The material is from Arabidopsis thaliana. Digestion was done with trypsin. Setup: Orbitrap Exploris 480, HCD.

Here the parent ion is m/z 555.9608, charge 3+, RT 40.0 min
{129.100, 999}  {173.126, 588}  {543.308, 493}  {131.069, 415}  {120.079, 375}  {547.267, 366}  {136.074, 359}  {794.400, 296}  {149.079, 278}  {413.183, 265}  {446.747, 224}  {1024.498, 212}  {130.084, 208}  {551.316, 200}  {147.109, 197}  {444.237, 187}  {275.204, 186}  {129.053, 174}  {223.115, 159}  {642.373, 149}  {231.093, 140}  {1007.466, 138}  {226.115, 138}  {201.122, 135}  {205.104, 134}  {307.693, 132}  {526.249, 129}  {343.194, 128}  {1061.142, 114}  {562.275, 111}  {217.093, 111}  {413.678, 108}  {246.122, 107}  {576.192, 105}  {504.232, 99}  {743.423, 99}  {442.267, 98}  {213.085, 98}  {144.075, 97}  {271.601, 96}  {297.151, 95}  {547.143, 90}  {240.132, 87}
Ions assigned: 147.109 y1 +K | 275.204 y2 +K | 551.316 y4 +FE | 794.400 y6 +NE | 1024.498 y8 +TE | 562.275 y9^2 +V | 201.122 b2 +SL | 444.237 b4 +KD | 543.308 b5 +V | 642.373 b6 +V | 743.423 b7 +T | 129.100 y1-H2O | 130.084 y1-NH3 | 1007.466 y8-NH3 | 504.232 y8-NH3^2 | 173.126 a2 | 343.194 int(KDV) | 120.079 imm. F
Top candidate: SLKDVVTENEFEKK 99%
PTMs: none
Chemical formula: C73H120N18O26
Theoretical neutral mass: 1664.8621 Da
Precursor mass error: -0.9 ppm
Explained intensity: 54%
Bonds covered: 9 of 13
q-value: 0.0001
Measured neutral mass: 1664.861 Da